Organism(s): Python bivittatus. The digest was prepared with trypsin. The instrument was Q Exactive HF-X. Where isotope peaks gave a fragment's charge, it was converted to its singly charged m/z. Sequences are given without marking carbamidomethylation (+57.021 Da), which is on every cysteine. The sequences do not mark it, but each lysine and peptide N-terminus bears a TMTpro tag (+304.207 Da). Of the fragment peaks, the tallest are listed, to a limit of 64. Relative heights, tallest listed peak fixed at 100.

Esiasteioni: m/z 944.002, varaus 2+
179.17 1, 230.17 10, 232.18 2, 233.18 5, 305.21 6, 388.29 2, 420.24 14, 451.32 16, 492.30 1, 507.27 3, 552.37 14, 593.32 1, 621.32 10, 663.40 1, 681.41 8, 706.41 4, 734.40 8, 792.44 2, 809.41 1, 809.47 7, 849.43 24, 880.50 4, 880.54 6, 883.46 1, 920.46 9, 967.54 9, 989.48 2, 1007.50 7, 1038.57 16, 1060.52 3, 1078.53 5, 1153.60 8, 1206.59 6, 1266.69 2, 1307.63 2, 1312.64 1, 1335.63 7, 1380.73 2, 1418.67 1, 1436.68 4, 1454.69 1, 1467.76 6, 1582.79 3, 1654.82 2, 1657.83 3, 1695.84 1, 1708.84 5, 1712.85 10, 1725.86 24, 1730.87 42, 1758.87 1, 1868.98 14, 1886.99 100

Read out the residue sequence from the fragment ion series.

The neutral mass calculated from the precursor m/z 944.002 and charge 2+ is 1885.989 Da.

y-ion ladder, read starting at the C-terminus, from H2O plus a proton (19.018):
y1 451.32: +432.30 = K(+304.21)
y2 552.37: +101.05 = T
y3 681.41: +129.04 = E
y4 809.47: +128.06 = Q
y5 880.50: +71.03 = A
y6 967.54: +87.04 = S
y7 1038.57: +71.03 = A
y8 1153.60: +115.03 = D
y9 1266.69: +113.09 = L/I
y10 1380.73: +114.04 = N
y11 1467.76: +87.03 = S
Intact peptide (MH+) less the final y ion: 419.24 = perhaps D, after taking off the terminal +304.21

The b ladder begins at 1.007 (a proton) and is read from the N-terminus:
b1 420.24: +419.23 = perhaps D, after taking off the terminal +304.21
b2 507.27: +87.03 = S
b3 621.32: +114.05 = N
b4 734.40: +113.08 = L/I
b5 849.43: +115.03 = D
b6 920.46: +71.03 = A
b7 1007.50: +87.04 = S
b8 1078.53: +71.03 = A
b9 1206.59: +128.06 = Q
b10 1335.63: +129.04 = E
b11 1436.68: +101.05 = T
From the final b ion to the whole peptide (MH+ minus water): 432.31 = K(+304.21)

So far the sequence reads {419.23}SNLDASAQETK, with masses in place of the unread parts. Mass does not tell L from I, so L stands for either.

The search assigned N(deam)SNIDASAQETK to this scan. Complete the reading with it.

(tmtpro)-N(deam) weighs 419.234, for the gap of 419.23.
Total: 1885.988 Da calculated, 1885.989 Da from the precursor.

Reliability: almost certain, 99%
Fragment assignments:
m/z 305.21: intact tag
m/z 420.24: b1
m/z 451.32: y1
m/z 507.27: b2
m/z 552.37: y2
m/z 593.32: a3
m/z 621.32: b3
m/z 663.40: y3-18
m/z 681.41: y3
m/z 706.41: a4
m/z 734.40: b4
m/z 792.44: y4-17
m/z 809.47: y4
m/z 849.43: b5
m/z 880.50: y5
m/z 920.46: b6
m/z 967.54: y6
m/z 989.48: b7-18
m/z 1007.50: b7
m/z 1038.57: y7
m/z 1060.52: b8-18
m/z 1078.53: b8
m/z 1153.60: y8
m/z 1206.59: b9
m/z 1266.69: y9
m/z 1307.63: a10
m/z 1335.63: b10
m/z 1380.73: y10
m/z 1418.67: b11-18
m/z 1436.68: b11
m/z 1467.76: y11
m/z 1886.99: precursor